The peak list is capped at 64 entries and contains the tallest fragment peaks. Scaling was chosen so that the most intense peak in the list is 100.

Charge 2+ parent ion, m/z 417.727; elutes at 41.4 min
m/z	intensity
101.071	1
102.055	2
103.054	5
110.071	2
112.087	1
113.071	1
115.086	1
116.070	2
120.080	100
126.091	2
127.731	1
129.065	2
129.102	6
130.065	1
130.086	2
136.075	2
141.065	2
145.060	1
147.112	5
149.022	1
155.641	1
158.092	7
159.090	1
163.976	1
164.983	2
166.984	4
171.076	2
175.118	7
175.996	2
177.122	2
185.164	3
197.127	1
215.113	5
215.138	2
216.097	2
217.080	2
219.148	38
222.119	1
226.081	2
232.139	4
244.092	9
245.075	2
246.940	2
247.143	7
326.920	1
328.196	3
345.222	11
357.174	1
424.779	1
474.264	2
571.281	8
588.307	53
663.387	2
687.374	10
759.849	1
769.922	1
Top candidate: FVNELGR, almost certain
Share of listed intensity explained: 79% | Bonds covered: 6 of 6 | Observed mass: 833.439 Da | Stretches of unproven order: none
Assigned peaks: 102.055 imm. E, 112.087 imm. R-NH3, 120.080 imm. F, 158.092 y1-NH3, 175.118 y1, 215.113 y2-NH3, 216.097 internal-NE-CO, 219.148 a2, 226.081 internal-NE-H2O, 232.139 y2, 244.092 internal-NE, 247.143 b2, 328.196 y3-NH3, 345.222 y3, 357.174 internal-NEL, 474.264 y4, 571.281 y5-NH3, 588.307 y5, 687.374 y6

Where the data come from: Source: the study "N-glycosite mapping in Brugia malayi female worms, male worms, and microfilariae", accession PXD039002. organism=Brugia malayi. The sample: material: whole worms; time: adult female; treatment: PNGase F deglycosylation in 18O water; extract: total tryptic peptides (no enrichment). Digested with trypsin. Fragmentation: HCD; instrument: Q Exactive.